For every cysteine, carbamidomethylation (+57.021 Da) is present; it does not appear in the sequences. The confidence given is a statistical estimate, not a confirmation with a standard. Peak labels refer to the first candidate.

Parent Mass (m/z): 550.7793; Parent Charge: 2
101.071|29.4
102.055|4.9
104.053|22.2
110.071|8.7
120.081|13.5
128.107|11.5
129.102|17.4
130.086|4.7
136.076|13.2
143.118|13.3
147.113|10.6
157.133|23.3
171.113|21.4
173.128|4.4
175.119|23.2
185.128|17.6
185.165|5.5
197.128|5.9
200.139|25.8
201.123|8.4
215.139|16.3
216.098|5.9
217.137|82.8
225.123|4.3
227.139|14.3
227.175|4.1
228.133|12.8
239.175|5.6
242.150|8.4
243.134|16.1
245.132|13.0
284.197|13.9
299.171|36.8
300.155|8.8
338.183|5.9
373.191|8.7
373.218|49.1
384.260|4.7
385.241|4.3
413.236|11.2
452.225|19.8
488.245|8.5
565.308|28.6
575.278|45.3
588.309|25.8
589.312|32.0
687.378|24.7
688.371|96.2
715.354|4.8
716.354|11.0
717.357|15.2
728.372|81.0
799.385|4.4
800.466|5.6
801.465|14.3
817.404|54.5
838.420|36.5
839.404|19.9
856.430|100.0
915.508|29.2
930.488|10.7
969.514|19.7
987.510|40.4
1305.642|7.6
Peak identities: 175.119 [y1] | 338.183 [y2] | 452.225 [y3] | 565.308 [y4] | 728.372 [y5] | 856.430 [y6] | 969.514 [y7] | 245.132 [b2] | 373.191 [b3] | 839.404 [y6-NH3] | 217.137 [a2] | 101.071 [immonium Q] | 104.053 [immonium M] | 136.076 [immonium Y]
Top candidate: MLQYINYR (99%)
Mods: none | Molecular formula: C50H77N13O13S | Mass error: -4.0 ppm | Explained intensity: 35% | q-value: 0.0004 | Stretches of unproven order: none

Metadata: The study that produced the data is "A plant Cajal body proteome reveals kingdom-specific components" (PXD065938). Origin (species): Nicotiana benthamiana. Experimental condition: material: leaf nuclear fractions and isolated Cajal bodies; extract: fluorescence-activated sorted nuclei and particles, crosslink reversed; method: label-free, Orbitrap Exploris 480, top20 HCD; pooled peak list. The proteins were cleaved with trypsin. Fragment peaks have been charge-reduced to 1+ wherever their charge could be determined.